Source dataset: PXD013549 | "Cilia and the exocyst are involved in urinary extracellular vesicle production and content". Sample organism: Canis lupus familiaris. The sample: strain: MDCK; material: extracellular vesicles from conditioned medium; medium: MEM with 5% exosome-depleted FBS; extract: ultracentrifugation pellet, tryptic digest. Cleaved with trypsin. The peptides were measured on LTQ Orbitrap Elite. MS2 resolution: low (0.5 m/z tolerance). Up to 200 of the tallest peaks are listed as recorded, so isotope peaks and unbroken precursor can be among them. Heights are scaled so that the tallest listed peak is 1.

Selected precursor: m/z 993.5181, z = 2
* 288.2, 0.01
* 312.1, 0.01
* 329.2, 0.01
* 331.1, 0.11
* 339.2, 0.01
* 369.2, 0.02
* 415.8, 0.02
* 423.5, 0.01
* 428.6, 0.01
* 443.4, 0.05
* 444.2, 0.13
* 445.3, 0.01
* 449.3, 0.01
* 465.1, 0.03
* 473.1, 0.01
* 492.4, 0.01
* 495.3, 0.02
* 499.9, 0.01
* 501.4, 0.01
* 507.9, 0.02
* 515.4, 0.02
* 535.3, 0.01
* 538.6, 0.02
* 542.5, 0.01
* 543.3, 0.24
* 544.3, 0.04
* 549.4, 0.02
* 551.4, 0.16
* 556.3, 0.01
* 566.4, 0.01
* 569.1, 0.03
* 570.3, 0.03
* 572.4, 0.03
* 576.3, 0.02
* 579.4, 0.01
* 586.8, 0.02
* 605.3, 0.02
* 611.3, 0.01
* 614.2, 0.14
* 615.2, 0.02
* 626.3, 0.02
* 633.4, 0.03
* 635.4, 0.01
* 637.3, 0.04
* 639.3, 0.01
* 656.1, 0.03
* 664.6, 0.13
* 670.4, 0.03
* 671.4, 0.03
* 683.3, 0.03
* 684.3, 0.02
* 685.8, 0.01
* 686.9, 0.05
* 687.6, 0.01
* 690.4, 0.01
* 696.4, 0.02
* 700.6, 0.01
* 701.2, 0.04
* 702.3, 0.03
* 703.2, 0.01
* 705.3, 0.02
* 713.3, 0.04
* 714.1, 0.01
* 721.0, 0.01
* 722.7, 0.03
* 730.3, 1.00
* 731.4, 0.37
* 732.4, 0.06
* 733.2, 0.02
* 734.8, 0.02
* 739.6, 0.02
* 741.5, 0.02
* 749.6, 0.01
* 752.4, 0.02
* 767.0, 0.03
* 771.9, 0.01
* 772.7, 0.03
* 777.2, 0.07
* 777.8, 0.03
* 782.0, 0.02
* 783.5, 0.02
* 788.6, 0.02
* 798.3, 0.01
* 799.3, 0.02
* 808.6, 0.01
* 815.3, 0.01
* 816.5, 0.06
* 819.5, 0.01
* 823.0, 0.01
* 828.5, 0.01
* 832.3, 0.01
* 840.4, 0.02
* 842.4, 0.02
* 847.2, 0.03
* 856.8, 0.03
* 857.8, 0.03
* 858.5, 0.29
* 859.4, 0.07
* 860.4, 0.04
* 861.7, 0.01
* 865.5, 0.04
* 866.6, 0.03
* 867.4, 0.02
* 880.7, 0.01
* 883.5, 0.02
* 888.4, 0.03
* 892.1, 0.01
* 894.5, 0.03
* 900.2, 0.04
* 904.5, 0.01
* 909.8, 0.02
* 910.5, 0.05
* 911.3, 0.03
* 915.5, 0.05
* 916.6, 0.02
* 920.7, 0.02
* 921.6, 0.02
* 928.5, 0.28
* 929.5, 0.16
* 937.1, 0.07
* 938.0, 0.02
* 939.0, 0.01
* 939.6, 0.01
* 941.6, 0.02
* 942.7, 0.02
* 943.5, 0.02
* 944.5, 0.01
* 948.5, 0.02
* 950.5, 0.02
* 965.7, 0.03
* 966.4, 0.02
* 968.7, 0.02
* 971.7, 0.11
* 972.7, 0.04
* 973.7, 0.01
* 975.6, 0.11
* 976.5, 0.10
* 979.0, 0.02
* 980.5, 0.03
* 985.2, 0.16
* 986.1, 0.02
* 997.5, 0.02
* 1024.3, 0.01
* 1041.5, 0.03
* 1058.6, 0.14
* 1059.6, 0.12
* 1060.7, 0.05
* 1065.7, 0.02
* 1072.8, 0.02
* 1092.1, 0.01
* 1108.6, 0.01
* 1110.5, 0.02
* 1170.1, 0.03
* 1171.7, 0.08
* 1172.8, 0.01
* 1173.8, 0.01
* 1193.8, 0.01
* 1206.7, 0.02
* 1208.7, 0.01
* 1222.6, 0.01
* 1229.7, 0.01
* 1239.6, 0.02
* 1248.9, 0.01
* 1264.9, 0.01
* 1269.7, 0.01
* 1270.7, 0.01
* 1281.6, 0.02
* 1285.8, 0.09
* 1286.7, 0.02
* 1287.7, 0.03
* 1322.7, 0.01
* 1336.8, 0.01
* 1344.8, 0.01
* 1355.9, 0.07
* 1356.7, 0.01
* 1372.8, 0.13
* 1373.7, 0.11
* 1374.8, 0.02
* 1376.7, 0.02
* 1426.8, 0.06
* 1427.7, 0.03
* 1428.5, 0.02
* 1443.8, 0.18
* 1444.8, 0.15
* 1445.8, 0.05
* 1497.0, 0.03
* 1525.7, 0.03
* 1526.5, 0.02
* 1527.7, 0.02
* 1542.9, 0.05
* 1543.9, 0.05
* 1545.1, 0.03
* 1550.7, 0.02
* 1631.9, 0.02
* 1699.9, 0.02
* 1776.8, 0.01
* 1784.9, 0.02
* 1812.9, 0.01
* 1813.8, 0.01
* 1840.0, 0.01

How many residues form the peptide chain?
Residue count: 18.

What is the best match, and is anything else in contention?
{"(ac)-AC(cam)GLVASNLSLKPGQC(cam)LR": "99%"}

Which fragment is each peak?
- b3, 331.1
- b4, 444.2
- b4 isotope, 445.3
- a5, 515.4
- b5, 543.3
- b5 isotope, 544.3
- b6, 614.2
- b6 isotope, 615.2
- y5, 633.4
- b7-H2O, 683.3
- b7-H2O isotope, 684.3
- y12^2+, 686.9
- b7, 701.2
- y6, 730.3
- y6 isotope, 731.4
- y7-H2O, 840.4
- y7, 858.5
- y7 isotope, 859.4
- b9-H2O, 910.5
- b9, 928.5
- b9 isotope, 929.5
- y17^2+, 937.1
- y8, 971.7
- y8 isotope, 972.7
- y9, 1058.6
- y10, 1171.7
- y10 isotope, 1172.8
- b12-NH3, 1239.6
- y11, 1285.8
- y11 isotope, 1286.7
- y12, 1372.8
- y12 isotope, 1373.7
- y13-NH3, 1426.8
- y13-NH3 isotope, 1427.7
- y13, 1443.8
- y13 isotope, 1444.8
- y14-NH3, 1525.7
- y14, 1542.9
- y14 isotope, 1543.9